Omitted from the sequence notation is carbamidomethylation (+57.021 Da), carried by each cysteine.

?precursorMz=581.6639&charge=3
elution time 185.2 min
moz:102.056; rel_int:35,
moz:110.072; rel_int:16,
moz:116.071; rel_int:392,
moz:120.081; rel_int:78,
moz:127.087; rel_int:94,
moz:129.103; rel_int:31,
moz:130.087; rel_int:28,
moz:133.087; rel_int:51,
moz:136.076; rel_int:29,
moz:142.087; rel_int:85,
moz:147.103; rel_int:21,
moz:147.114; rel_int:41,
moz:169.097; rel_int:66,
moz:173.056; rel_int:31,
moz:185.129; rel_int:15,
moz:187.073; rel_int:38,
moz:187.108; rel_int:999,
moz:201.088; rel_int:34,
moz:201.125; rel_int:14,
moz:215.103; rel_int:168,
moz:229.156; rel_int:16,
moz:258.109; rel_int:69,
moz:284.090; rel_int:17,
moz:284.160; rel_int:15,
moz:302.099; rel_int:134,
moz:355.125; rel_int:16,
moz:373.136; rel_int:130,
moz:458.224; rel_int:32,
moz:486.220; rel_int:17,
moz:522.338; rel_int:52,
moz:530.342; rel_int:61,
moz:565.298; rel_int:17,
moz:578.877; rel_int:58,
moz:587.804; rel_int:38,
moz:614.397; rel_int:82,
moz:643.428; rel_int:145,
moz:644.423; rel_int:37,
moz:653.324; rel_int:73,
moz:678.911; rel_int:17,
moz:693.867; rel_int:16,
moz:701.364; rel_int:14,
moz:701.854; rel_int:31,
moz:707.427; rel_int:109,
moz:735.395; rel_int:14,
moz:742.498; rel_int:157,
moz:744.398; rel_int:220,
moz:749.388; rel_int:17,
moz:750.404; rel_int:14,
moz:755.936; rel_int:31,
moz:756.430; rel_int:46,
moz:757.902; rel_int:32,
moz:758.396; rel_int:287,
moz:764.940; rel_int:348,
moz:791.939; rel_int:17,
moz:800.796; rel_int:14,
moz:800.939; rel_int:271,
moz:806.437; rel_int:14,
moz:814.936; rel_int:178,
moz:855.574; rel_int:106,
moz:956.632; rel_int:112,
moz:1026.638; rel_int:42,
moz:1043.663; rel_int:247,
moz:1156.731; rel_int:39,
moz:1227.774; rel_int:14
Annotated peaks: 102.056 (immonium E), 129.103 (y1-H2O), 130.087 (y1-NH3), 147.114 (y1), 173.056 (int(DG)), 185.129 (int(AL)), 187.073 (int(GE)), 187.108 (a2), 201.088 (int(EA)), 201.125 (int(LS)), 215.103 (b2), 258.109 (int(GEA)), 284.090 (int(DGE-H2O)), 302.099 (int(DGE)), 373.136 (int(DGEA)), 522.338 (y9^2), 530.342 (y4), 578.877 (y10^2), 614.397 (y11^2), 643.428 (y5), 678.911 (y12^2), 707.427 (y13^2), 742.498 (y6), 755.936 (y14-H2O^2), 756.430 (y14-NH3^2), 764.940 (y14^2), 855.574 (y7), 956.632 (y8), 1026.638 (y9-NH3), 1043.663 (y9), 1156.731 (y10), 1227.774 (y11)
Top candidate: DVDGEALSTLVLNRLK, 99%
Modified residues: none
Formula: C75H131N21O26
Calculated monoisotopic mass: 1741.9574 Da
Bond coverage: 12 of 15
Source protein: 60 kDa heat shock protein, mitochondrial (HSPD1, P10809)
Organism: Homo sapiens
Observed mass: 1741.970 Da
Order not fixed by the main ion series: D1-V2, N13-L15

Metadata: Sample organism: Homo sapiens. Experimental condition: method: Q Exactive, LC-MS/MS. Fragmentation type: HCD.